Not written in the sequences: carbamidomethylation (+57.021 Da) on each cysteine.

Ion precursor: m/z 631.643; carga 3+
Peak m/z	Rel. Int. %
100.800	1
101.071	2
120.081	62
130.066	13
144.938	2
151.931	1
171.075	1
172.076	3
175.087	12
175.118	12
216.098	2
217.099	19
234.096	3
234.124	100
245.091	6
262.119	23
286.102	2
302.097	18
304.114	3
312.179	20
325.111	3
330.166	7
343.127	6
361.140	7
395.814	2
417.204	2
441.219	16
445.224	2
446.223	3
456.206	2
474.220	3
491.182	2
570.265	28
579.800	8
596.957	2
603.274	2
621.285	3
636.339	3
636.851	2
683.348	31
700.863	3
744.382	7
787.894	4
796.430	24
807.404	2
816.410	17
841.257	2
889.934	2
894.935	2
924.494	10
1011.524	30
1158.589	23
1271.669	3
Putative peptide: NFGSSELFSQLLEEHR 0.99
Calculated monoisotopic mass: 1891.9064 Da | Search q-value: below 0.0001 | Organism: Liquorilactobacillus hordei
Matched peaks: Imm-Q (101.071), Imm-F (120.081), y1 (175.118), internal-SQ (216.098), a2 (234.124), b2-17 (245.091), b2 (262.119), internal-SSE-18 (286.102), internal-SSE (304.114), y2 (312.179), internal-SEL (330.166), y3 (441.219), y4 (570.265), y9^2 (579.800), y10^2 (636.339), y5 (683.348), y11^2 (700.863), y12^2 (744.382), y13^2 (787.894), y6 (796.430), y14-18^2 (807.404), y14^2 (816.410), y15^2 (889.934), y7 (924.494), y8 (1011.524), y9 (1158.589), y10 (1271.669)

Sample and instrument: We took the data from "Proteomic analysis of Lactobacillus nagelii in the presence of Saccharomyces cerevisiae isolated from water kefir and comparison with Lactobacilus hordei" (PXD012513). Peptides were produced with trypsin as the protease. The instrument in this experiment was Q Exactive HF; ions were fragmented by HCD.